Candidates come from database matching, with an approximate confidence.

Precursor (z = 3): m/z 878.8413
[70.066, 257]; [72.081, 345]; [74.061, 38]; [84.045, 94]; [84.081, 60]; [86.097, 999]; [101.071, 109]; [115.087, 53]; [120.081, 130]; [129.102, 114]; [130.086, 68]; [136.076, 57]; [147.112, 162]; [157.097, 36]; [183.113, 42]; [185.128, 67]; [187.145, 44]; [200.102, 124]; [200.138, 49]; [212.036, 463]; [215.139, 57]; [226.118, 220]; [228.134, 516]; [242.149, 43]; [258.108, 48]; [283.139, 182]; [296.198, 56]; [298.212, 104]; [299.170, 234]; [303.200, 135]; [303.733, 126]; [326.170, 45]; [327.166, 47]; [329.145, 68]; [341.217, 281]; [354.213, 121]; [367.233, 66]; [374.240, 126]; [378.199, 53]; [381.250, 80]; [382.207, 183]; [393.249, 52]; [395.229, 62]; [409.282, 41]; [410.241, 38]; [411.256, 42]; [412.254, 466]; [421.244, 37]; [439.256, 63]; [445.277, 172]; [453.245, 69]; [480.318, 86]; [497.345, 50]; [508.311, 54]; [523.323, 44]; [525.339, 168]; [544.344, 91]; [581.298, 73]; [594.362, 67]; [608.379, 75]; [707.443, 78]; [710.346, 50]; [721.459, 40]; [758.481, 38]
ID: INIAILTVPQGVAQEITDTLVAAGVK (probable, 90%)
Monoisotopic mass: 2633.5004 Da | Explained intensity: 75% | Cleavages seen: 10 of 25
Labelled peaks:
86.097: imm L/I
228.134: b2
412.254: b4
72.081: imm V
341.217: b3
70.066: imm P
299.170: int(NIA)
226.118: int(PQ)
382.207: int(VPQG)
283.139: int(PQG)
445.277: y5
525.339: b5
147.112: y1
303.200: y3
374.240: y4
200.102: int(AQ)
129.102: y1-H2O
101.071: imm Q
298.212: int(IAI)
84.045: imm E-H2O
544.344: y6
453.245: int(PQGVA)
329.145: int(AQE)
130.086: y1-NH3
185.128: int(IA)
395.229: b4-NH3
84.081: imm K-NH3
215.139: int(LT)
508.311: b5-NH3
497.345: a5
200.138: a2
258.108: int(QE)
187.145: int(LT-CO)
242.149: int(VAA)
411.256: int(LTVP)
721.459: b7-H2O
74.061: y1^2
758.481: y8
157.097: int(GV)

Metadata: Organism(s): Fructobacillus tropaeoli. Sample conditions: strain: CRL 2034; material: cell-free extract; medium: MRSf; time: 24 h growth; extract: size-exclusion chromatography selenium peak fraction, trypsin digest. Enzymatic digestion was performed using trypsin. Which instrument and fragmentation? Q Exactive HF and HCD.